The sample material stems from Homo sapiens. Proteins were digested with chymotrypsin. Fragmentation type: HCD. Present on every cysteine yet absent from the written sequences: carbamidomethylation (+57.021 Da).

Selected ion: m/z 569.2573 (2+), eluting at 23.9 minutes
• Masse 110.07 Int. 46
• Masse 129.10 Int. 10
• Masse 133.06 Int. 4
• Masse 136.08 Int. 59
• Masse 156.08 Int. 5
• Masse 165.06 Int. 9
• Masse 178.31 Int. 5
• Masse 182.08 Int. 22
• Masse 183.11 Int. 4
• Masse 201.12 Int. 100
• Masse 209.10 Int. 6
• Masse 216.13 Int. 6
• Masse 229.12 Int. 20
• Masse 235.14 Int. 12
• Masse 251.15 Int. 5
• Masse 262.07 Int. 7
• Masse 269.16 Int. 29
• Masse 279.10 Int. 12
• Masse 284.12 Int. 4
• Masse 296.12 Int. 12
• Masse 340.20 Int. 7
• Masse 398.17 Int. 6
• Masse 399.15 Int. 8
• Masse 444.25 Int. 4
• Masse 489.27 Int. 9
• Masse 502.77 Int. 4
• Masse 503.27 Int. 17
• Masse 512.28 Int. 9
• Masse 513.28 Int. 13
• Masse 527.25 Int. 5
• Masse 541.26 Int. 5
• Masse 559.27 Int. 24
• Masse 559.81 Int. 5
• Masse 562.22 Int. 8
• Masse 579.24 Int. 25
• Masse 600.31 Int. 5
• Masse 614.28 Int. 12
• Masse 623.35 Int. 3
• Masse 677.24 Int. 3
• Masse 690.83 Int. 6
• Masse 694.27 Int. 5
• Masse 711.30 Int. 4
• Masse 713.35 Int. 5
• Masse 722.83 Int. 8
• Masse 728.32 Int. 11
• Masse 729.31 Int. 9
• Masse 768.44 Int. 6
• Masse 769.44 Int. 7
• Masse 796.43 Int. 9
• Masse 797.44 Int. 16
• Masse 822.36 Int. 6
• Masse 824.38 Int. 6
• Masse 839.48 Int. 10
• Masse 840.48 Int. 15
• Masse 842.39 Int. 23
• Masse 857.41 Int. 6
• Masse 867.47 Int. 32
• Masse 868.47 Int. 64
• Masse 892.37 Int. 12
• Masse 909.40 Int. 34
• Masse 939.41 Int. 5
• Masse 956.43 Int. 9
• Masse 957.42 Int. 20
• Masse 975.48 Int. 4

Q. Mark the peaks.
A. 182.08 y1, 296.12 y2, 579.24 y5, 694.27 y6, 822.36 y7, 909.40 y8, 229.12 b2, 444.25 b4, 559.27 b5, 713.35 b7, 842.39 b8, 956.43 b9, 279.10 y2-NH3, 562.22 y5-NH3, 677.24 y6-NH3, 892.37 y8-NH3, 541.26 b5-H2O, 824.38 b8-H2O, 939.41 b9-NH3, 201.12 a2, 216.13 internal SK, 284.12 internal PGE, 398.17 internal PGEN, 399.15 internal DPGE, 136.08 immonium Y

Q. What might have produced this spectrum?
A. DLSKDPGENY
Conf.: confident
Probably co-isolated: RIQDSPVAHL, 2+, precursor 568.31. Ions: 269.16 y2, 340.20 y3, 513.28 b4, 600.31 b5, 623.35 y6, 796.43 b7, 867.47 b8